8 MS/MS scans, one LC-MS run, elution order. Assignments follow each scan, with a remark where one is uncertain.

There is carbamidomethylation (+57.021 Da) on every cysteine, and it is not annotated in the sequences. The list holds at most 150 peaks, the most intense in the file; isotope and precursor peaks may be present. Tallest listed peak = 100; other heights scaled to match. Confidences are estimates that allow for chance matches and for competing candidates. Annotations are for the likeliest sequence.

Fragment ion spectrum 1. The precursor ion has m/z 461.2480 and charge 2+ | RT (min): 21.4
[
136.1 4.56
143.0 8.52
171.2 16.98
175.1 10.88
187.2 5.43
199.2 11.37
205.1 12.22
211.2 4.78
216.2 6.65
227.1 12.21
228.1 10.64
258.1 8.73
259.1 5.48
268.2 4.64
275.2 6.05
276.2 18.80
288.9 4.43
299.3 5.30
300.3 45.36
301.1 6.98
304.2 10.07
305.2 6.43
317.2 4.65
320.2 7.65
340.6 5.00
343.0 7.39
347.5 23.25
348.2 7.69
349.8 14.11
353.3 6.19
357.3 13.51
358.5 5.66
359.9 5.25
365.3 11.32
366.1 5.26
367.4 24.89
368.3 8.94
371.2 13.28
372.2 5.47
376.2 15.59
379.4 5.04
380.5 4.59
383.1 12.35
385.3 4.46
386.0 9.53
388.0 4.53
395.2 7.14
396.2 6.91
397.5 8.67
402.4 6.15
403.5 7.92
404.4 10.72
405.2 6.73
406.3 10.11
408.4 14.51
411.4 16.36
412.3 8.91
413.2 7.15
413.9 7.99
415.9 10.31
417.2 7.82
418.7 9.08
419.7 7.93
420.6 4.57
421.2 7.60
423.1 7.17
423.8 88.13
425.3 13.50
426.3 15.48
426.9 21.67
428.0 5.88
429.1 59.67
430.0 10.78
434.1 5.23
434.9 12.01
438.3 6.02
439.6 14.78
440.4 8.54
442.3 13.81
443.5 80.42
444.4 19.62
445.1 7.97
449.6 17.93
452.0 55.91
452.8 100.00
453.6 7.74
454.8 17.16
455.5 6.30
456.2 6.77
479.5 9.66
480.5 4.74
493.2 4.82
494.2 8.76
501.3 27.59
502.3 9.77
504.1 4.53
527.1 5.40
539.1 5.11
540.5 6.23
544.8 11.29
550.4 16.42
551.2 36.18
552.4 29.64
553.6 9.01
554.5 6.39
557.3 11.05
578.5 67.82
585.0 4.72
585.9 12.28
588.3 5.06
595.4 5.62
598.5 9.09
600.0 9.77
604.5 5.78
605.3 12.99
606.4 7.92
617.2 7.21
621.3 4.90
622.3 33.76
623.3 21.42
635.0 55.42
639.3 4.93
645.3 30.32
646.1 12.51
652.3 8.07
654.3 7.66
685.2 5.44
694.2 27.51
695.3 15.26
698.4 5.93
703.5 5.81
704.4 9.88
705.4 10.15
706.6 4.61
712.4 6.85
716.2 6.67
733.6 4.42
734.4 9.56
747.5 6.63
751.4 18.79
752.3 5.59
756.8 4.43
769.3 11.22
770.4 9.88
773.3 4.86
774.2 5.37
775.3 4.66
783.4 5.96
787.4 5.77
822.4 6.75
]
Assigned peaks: [(300.3, "y2+ +FK(+6)"), (429.1, "y3+ +E"), (557.3, "y4+ +Q"), (694.2, "y5+ +H"), (365.3, "b3+ +LNH"), (493.2, "b4+ +Q"), (622.3, "b5+ +E"), (769.3, "b6+ +F"), (751.4, "b6-H2O+"), (452.0, "precursor-H2O++"), (430.0, "y3+ isotope"), (695.3, "y5+ isotope")]
Candidate peptides: {"LNHQEFK(+6)": "99%"}
Explained intensity: 16%
Backbone bonds with an ion: 5 of 6
Protein's organism: Mus musculus

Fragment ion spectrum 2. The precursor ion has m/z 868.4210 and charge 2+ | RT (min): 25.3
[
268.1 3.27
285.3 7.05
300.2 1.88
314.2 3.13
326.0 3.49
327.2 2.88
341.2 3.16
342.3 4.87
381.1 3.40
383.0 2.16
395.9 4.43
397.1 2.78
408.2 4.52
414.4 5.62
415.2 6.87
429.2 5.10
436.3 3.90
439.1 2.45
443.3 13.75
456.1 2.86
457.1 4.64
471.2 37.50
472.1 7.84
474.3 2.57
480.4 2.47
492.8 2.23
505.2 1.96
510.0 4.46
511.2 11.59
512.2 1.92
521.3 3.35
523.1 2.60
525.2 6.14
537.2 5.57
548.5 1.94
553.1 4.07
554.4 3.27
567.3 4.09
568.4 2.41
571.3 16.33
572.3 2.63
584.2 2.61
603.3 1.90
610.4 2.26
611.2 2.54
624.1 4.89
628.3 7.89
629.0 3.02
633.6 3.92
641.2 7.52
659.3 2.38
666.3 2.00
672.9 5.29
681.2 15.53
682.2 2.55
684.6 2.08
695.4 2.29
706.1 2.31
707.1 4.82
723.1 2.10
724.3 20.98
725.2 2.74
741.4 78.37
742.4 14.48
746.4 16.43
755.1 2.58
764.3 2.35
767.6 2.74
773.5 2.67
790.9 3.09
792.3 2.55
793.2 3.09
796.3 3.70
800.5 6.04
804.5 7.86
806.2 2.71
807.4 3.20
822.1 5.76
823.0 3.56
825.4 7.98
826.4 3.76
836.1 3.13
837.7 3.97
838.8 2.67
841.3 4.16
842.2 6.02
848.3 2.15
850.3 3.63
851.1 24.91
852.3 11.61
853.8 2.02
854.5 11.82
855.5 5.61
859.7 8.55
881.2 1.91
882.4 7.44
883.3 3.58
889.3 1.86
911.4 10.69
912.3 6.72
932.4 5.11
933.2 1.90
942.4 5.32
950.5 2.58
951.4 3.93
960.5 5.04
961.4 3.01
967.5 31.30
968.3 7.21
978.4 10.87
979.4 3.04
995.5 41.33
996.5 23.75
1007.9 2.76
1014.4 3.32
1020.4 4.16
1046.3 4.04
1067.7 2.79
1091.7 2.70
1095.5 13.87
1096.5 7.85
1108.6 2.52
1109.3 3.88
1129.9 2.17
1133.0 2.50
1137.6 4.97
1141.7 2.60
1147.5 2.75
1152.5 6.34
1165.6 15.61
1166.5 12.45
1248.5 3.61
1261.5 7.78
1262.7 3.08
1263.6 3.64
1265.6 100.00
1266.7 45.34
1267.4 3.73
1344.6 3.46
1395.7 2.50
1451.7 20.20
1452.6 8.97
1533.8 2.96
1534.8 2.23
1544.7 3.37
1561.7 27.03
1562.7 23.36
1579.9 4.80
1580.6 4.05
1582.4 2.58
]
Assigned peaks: [(474.3, "y4+"), (571.3, "y5+ +P"), (628.3, "y6+ +G"), (741.4, "y7+ +P(ox)"), (854.5, "y8+ +L"), (911.4, "y9+ +G"), (1095.5, "y11+ +PS"), (1152.5, "y12+ +G"), (1265.6, "y13+ +P(ox)"), (1451.7, "y15+ +GE"), (342.3, "b4+"), (471.2, "b5+ +E"), (584.2, "b6+ +P(ox)"), (825.4, "b9+ +GPS"), (882.4, "b10+ +G"), (995.5, "b11+ +L"), (1108.6, "b12+ +P(ox)"), (1165.6, "b13+ +G"), (1561.7, "b17+"), (611.2, "y6-NH3+"), (724.3, "y7-NH3+"), (1248.5, "y13-NH3+"), (268.1, "b3-NH3+"), (567.3, "b6-NH3+"), (807.4, "b9-H2O+"), (978.4, "b11-NH3+"), (1544.7, "b17-NH3+"), (314.2, "a4+"), (443.3, "a5+"), (967.5, "a11+"), (859.7, "precursor-H2O++"), (472.1, "b5+ isotope"), (572.3, "y5+ isotope"), (725.2, "y7-NH3+ isotope"), (742.4, "y7+ isotope"), (826.4, "b9+ isotope"), (855.5, "y8+ isotope"), (883.3, "b10+ isotope"), (912.3, "y9+ isotope"), (979.4, "b11-NH3+ isotope"), (996.5, "b11+ isotope"), (1096.5, "y11+ isotope"), (1166.5, "b13+ isotope"), (1266.7, "y13+ isotope"), (1452.6, "y15+ isotope"), (1562.7, "b17+ isotope")]
Candidate peptides: {"GARGEP(ox)GPSGLP(ox)GPP(ox)GER": "75%"}

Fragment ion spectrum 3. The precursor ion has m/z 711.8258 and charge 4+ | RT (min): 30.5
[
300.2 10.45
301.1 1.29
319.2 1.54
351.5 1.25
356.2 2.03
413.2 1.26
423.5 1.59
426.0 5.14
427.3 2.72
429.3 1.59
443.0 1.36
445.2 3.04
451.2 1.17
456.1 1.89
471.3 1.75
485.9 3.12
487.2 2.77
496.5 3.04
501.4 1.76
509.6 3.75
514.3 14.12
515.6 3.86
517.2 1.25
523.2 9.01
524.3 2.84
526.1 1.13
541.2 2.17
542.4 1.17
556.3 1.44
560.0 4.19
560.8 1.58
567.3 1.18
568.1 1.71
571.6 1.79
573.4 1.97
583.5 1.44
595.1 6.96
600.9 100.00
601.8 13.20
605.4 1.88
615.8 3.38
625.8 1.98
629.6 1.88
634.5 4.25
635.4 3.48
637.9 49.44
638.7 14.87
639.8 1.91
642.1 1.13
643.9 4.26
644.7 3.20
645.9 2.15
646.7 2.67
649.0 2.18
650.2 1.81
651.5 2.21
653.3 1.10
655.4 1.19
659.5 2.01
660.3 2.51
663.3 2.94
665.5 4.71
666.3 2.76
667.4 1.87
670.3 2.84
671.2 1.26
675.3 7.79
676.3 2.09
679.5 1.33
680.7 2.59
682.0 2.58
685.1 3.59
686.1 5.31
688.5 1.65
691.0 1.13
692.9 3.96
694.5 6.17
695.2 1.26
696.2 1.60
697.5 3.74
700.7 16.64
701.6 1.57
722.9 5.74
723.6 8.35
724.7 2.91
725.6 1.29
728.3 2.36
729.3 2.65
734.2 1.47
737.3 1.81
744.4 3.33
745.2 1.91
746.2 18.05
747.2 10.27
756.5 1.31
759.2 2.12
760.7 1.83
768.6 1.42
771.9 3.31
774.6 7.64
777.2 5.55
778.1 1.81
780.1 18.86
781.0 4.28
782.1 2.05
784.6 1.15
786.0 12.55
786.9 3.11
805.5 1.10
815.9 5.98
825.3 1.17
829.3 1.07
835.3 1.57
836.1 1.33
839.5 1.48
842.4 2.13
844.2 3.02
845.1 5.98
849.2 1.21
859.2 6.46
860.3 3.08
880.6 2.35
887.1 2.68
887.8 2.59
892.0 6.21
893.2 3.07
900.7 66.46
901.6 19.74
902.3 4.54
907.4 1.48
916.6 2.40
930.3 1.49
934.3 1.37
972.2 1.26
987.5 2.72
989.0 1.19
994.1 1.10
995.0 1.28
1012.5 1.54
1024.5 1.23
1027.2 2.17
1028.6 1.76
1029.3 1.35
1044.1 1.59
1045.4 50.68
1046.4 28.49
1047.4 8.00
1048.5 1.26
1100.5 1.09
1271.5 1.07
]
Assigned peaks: [(637.9, "y13++"), (722.9, "y15++ +GL"), (780.1, "y16++ +N"), (900.7, "y19++ +P(ox)GA"), (600.9, "y19+++"), (746.2, "b8+"), (859.2, "b9+ +P(ox)"), (1045.4, "b11+ +GE"), (523.2, "b11++"), (700.7, "b15++"), (786.0, "b17++ +GL"), (728.3, "b8-H2O+"), (514.3, "y16-H2O+++ or b11-H2O++"), (723.6, "y23-H2O+++ or y23-NH3+++"), (747.2, "b8+ isotope"), (860.3, "b9+ isotope"), (1046.4, "b11+ isotope")]
Candidate peptides: {"GEDGKDGSP(ox)GEP(ox)GANGLP(ox)GAAGERGPSGFR": "75%"}

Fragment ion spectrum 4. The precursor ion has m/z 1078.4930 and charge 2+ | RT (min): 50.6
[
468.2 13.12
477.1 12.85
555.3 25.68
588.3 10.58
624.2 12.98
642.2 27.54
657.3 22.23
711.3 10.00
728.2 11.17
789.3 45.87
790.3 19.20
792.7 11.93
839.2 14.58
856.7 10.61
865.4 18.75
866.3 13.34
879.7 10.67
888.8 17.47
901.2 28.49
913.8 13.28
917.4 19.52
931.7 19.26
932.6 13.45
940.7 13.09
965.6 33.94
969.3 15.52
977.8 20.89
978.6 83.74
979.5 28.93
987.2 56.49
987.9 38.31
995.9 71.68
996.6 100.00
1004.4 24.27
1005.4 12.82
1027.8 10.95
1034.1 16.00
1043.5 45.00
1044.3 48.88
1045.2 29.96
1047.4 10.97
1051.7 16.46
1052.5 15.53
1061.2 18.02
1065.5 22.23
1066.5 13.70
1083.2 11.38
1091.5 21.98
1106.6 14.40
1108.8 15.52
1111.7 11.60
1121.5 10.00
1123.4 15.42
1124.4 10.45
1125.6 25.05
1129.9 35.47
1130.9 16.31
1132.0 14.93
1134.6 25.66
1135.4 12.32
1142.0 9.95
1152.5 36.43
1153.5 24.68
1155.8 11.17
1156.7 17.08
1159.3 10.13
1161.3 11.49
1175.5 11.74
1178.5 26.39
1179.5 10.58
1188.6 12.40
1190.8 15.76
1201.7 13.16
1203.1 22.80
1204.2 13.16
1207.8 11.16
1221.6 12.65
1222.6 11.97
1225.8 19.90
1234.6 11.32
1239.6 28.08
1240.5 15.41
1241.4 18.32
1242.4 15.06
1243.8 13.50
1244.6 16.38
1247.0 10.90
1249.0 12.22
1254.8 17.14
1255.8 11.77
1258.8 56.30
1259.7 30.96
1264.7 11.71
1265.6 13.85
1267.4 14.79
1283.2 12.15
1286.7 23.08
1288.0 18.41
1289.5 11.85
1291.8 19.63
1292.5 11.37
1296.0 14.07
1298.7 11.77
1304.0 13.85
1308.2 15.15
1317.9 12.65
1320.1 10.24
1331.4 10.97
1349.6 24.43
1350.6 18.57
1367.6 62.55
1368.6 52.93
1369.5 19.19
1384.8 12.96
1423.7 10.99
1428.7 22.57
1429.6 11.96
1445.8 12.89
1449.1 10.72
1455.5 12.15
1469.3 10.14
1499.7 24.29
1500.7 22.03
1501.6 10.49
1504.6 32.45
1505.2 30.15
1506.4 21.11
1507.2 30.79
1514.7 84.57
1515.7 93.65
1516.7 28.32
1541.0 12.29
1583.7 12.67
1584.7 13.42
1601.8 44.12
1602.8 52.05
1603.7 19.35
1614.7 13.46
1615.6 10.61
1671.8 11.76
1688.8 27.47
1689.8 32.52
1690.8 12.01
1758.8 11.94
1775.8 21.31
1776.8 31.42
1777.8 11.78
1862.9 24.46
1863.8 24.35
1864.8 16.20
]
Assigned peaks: [(468.2, "y4+"), (555.3, "y5+ +S"), (642.2, "y6+ +S"), (789.3, "y7+ +F"), (917.4, "y8+ +Q"), (1004.4, "y9+ +S"), (1091.5, "y10+ +S"), (1178.5, "y11+ +S"), (1428.7, "y13+ +HL"), (1499.7, "y14+ +A"), (1614.7, "y15+ +D"), (965.6, "y18++ +EGE"), (657.3, "b6+"), (865.4, "b8+ +AH"), (978.6, "b9+ +L"), (1065.5, "b10+ +S"), (1152.5, "b11+ +S"), (1239.6, "b12+ +S"), (1367.6, "b13+ +Q"), (1514.7, "b14+ +F"), (1601.8, "b15+ +S"), (1688.8, "b16+ +S"), (1775.8, "b17+ +S"), (1862.9, "b18+ +S"), (995.9, "b19++ +Q"), (624.2, "y6-H2O+"), (1221.6, "b12-H2O+"), (1349.6, "b13-H2O+"), (1583.7, "b15-H2O+"), (1584.7, "b15-NH3+"), (1758.8, "b17-NH3+"), (790.3, "y7+ isotope"), (866.3, "b8+ isotope"), (979.5, "b9+ isotope"), (1005.4, "y9+ isotope"), (1066.5, "b10+ isotope"), (1153.5, "b11+ isotope"), (1179.5, "y11+ isotope"), (1222.6, "b12-H2O+ isotope"), (1240.5, "b12+ isotope"), (1368.6, "b13+ isotope"), (1429.6, "y13+ isotope"), (1500.7, "y14+ isotope"), (1515.7, "b14+ isotope"), (1602.8, "b15+ isotope"), (1615.6, "y15+ isotope"), (1689.8, "b16+ isotope"), (1863.8, "b18+ isotope")]
Candidate peptides: {"LLEGEDAHLSSSQFSSSSQF": "99%"}
Explained intensity: 43%
Backbone bonds with an ion: 16 of 19
Protein's organism: Mus musculus

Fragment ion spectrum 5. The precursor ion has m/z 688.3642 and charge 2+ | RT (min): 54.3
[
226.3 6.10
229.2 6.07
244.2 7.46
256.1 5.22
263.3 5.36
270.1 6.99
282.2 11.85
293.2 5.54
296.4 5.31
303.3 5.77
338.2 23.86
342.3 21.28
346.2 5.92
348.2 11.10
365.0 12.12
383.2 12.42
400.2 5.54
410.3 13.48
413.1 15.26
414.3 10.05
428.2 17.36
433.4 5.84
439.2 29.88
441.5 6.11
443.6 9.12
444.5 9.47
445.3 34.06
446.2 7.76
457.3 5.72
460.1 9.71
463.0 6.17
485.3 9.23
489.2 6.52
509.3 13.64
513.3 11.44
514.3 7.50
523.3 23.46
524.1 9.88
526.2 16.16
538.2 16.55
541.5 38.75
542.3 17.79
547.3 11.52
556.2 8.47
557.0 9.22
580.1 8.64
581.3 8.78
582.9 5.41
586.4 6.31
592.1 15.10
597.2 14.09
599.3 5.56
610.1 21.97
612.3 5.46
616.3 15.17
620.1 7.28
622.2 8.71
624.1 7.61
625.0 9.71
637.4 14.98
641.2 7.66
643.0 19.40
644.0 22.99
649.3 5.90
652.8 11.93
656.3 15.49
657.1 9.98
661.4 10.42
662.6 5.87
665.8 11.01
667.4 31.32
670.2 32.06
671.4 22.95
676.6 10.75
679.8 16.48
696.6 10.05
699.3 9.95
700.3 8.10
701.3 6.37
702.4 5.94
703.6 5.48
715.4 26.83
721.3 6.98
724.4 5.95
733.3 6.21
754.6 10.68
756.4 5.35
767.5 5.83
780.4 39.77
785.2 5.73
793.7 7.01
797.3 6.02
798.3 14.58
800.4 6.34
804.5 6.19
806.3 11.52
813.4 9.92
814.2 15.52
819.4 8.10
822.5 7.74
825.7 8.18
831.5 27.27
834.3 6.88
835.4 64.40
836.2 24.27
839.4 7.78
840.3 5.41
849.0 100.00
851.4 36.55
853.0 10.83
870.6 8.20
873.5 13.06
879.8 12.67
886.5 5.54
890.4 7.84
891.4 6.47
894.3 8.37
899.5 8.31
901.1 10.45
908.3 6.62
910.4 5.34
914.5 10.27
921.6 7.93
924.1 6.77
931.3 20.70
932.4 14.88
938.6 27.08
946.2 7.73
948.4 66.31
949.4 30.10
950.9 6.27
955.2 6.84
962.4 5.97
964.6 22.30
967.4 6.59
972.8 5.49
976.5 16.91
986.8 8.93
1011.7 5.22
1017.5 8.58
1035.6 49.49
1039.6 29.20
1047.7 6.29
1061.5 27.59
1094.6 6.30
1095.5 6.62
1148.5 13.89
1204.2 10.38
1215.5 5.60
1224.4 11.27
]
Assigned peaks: [(282.2, "y2+ +EK(+6)"), (445.3, "y3+ +Y"), (835.4, "y6+ +DQF"), (948.4, "y7+ +L"), (1061.5, "y8+ +L"), (244.2, "b3+ +TAA"), (541.5, "b6+ +ALL"), (656.3, "b7+ +D"), (1094.6, "b10+ +QFY"), (226.3, "b3-H2O+"), (410.3, "b5-H2O+"), (523.3, "b6-H2O+"), (767.5, "b8-NH3+"), (914.5, "b9-NH3+"), (400.2, "a5+"), (428.2, "b5+ or y3-NH3+"), (446.2, "y3+ isotope"), (524.1, "b6-H2O+ isotope"), (542.3, "b6+ isotope"), (949.4, "y7+ isotope")]
Candidate peptides: {"TAAALLDQFYEK(+6)": "99%"}
Explained intensity: 21%
Backbone bonds with an ion: 7 of 11
Protein's organism: Mus musculus

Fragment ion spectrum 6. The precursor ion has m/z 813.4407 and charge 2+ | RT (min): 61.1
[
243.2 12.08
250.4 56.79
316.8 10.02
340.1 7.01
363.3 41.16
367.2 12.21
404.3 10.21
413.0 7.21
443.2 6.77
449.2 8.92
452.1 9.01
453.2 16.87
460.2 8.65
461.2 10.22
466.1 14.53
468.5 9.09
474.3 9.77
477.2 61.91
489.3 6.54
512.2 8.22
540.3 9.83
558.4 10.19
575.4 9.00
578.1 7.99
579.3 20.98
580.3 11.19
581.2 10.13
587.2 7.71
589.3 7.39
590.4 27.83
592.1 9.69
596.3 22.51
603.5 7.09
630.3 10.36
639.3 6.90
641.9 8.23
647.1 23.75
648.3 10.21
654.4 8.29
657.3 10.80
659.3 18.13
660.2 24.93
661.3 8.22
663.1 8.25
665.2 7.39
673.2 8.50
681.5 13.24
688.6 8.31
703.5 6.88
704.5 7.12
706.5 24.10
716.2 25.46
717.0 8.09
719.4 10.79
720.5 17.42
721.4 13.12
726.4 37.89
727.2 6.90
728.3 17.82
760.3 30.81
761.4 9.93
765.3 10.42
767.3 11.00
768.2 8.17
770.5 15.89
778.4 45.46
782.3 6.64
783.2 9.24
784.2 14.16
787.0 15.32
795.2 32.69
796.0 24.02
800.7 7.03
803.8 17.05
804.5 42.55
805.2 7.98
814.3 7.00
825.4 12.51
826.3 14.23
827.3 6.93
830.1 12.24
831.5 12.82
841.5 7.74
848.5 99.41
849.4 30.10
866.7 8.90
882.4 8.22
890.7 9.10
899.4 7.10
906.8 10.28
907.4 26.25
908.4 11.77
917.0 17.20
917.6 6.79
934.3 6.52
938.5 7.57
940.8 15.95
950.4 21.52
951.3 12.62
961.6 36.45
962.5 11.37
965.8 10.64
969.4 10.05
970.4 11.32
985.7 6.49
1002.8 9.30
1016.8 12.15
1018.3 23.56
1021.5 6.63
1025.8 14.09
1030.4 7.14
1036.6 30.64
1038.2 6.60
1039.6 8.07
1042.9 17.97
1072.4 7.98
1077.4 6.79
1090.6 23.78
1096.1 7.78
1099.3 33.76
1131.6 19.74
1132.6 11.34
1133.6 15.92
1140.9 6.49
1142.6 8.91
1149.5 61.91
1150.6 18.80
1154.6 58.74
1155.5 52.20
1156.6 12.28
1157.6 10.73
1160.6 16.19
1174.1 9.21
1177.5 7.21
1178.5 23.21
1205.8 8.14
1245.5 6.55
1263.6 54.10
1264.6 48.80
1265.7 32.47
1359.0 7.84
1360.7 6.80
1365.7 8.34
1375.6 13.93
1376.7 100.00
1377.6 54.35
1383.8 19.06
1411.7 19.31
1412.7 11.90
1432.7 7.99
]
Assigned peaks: -
Candidate peptides: no reliable match

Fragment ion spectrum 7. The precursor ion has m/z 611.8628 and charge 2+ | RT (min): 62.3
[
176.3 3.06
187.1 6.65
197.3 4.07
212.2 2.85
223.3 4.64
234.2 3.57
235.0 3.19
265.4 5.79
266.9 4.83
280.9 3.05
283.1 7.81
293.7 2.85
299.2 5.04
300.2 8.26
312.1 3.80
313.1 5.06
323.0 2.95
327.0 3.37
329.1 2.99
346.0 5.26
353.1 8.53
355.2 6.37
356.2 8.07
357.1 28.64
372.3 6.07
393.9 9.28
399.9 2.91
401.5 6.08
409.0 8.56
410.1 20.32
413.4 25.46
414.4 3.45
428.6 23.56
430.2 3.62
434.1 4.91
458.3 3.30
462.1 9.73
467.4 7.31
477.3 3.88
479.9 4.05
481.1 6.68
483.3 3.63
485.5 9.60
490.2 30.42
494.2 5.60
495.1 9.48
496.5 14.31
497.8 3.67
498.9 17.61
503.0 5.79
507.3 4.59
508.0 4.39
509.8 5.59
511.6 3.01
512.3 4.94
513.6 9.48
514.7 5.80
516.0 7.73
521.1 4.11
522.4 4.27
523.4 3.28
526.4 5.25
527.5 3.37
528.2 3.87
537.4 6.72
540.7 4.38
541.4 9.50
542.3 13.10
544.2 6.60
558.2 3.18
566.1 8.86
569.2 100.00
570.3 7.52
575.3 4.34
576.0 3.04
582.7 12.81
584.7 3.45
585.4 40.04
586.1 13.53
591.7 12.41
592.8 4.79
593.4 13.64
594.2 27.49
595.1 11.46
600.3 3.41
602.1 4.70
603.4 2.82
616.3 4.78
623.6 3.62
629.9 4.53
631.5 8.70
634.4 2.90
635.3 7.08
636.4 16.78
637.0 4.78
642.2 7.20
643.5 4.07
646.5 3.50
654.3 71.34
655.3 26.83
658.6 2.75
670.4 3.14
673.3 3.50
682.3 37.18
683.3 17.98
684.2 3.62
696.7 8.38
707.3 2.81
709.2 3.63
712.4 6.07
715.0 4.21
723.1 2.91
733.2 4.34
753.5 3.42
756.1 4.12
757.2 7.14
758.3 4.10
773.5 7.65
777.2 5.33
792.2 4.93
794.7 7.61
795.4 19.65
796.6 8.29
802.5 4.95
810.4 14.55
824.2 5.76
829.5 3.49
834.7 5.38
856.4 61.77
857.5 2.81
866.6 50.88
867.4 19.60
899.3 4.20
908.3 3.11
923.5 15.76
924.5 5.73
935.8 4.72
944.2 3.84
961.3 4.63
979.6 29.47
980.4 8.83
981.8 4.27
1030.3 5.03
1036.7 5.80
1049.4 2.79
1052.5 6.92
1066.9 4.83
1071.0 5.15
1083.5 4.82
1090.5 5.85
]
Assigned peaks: [(300.2, "y2+ +M(ox)K(+6)"), (512.3, "y4+ +VL"), (569.2, "y5+ +G"), (682.3, "y6+ +L"), (795.4, "y7+ +I"), (866.6, "y8+ +A"), (979.6, "y9+ +L"), (490.2, "y9++"), (357.1, "b4+"), (541.4, "b6+ +AI"), (654.3, "b7+ +L"), (810.4, "b9+ +GV"), (923.5, "b10+ +L"), (494.2, "y4-H2O+"), (410.1, "b5-H2O+"), (636.4, "b7-H2O+"), (329.1, "a4+"), (570.3, "y5+ isotope"), (655.3, "b7+ isotope"), (683.3, "y6+ isotope"), (796.6, "y7+ isotope"), (867.4, "y8+ isotope"), (924.5, "b10+ isotope"), (980.4, "y9+ isotope")]
Candidate peptides: {"ADGLAILGVLM(ox)K(+6)": "99%"}
Explained intensity: 40%
Backbone bonds with an ion: 8 of 11

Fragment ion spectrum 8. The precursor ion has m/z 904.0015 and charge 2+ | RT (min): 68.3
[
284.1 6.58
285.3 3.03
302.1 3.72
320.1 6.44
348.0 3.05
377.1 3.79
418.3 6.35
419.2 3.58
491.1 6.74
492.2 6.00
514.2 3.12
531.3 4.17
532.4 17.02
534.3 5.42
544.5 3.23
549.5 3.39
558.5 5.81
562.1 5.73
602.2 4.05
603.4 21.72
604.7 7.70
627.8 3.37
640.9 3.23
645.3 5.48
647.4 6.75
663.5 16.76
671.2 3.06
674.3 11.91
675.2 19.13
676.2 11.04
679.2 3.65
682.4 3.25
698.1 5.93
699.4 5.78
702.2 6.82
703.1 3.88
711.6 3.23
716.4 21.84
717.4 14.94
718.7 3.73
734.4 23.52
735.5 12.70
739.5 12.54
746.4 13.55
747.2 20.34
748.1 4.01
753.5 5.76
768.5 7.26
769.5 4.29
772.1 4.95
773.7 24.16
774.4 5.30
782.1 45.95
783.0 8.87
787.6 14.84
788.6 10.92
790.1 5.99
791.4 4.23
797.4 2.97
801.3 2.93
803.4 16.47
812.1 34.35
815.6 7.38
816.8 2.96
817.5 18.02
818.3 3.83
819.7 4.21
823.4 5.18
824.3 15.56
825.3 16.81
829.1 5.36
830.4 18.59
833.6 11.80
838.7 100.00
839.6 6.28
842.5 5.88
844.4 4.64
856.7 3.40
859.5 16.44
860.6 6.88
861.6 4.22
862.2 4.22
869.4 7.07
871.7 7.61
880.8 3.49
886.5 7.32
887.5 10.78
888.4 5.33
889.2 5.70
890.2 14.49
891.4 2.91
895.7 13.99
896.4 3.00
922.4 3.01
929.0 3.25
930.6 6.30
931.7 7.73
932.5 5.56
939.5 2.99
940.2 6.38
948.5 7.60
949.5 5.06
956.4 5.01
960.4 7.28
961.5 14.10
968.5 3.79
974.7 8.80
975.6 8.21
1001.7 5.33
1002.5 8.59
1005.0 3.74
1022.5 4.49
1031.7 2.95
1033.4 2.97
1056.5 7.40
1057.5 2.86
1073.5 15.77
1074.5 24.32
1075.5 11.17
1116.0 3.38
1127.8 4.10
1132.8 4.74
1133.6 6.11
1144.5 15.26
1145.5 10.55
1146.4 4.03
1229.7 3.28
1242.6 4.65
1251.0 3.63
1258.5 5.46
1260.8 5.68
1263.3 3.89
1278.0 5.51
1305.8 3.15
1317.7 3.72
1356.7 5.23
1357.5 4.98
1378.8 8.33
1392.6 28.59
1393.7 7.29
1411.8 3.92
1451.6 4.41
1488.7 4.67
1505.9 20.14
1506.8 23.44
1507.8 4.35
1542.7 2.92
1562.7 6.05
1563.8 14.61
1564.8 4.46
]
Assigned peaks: [(302.1, "y3+ +GII"), (549.5, "y5+ +K(+6)I"), (663.5, "y6+ +N"), (734.4, "y7+ +A"), (833.6, "y8+ +V"), (948.5, "y9+ +D"), (812.1, "y15++"), (675.2, "b6+"), (746.4, "b7+ +A"), (859.5, "b8+ +L"), (1073.5, "b10+ +DV"), (1144.5, "b11+ +A"), (1258.5, "b12+ +N"), (1392.6, "b13+ +K(+6)"), (1505.9, "b14+ +I"), (1562.7, "b15+ +G"), (782.1, "b15++"), (284.1, "y3-H2O+"), (716.4, "y7-H2O+"), (930.6, "y9-H2O+"), (1229.7, "y12-H2O+"), (956.4, "b9-H2O+"), (1488.7, "b14-NH3+"), (838.7, "b16++ or y16-H2O++"), (676.2, "b6+ isotope"), (735.5, "y7+ isotope"), (860.6, "b8+ isotope"), (949.5, "y9+ isotope"), (1145.5, "b11+ isotope"), (1506.8, "b14+ isotope")]
Candidate peptides: {"LAPDYDALDVANK(+6)IGII": "99%"}
Explained intensity: 38%
Backbone bonds with an ion: 11 of 16
Protein's organism: Mus musculus

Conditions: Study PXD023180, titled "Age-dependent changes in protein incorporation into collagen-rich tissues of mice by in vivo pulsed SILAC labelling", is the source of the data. Sample origin: Mus musculus. Bone/cartilage: DTT/IAA, 4 M GuHCl, trypsin; plasma and cryomilled skin: urea/SDS extraction, methanol/chloroform precipitation, trypsin; C18 SPE. Nano-LC (50 cm EASY-Spray, 60 min gradient) on Orbitrap Fusion Lumos or Q Exactive HF. Experimental condition: treatment: pulsed SILAC heavy lysine diet. Proteins were cut into peptides with trypsin. Fragmentation was carried out by CID. Fragment tolerance: 0.5 m/z.